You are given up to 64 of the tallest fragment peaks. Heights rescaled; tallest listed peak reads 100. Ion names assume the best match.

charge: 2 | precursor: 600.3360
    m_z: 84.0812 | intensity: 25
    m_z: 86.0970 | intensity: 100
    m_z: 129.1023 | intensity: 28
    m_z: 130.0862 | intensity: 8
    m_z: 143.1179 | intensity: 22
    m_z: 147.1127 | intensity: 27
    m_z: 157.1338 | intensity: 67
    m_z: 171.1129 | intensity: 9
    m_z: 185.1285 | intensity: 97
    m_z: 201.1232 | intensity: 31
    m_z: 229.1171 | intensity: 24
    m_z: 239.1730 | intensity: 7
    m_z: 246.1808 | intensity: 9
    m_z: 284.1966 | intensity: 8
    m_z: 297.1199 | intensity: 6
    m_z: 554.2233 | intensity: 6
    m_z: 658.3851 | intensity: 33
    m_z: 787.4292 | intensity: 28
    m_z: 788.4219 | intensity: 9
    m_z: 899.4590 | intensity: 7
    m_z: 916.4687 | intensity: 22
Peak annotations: 84.0812 -> imm(K-NH3), 86.0970 -> imm(L/I), 129.1023 -> y1-H2O, 130.0862 -> y1-NH3, 143.1179 -> int. AV-CO, 147.1127 -> y1, 157.1338 -> a2, 171.1129 -> int. AV, 185.1285 -> b2, 201.1232 -> int. VE-CO, 229.1171 -> int. VE, 246.1808 -> y2, 284.1966 -> b3, 658.3851 -> y6, 787.4292 -> y7, 916.4687 -> y8
Top candidate: LAVEEGQQVVK (99%)
Explained intensity: 94%
Bond coverage: 6 of 10
Observed mass: 1198.657 Da
Residues whose order the peaks leave open: L1-A2, G6-V9

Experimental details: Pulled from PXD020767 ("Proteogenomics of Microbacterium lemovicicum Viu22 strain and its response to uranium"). Source species: Microbacterium sp. LEw-1055. Experimental condition: strain: Viu22. Digestion enzyme: trypsin. For these measurements the instrument was Q Exactive HF.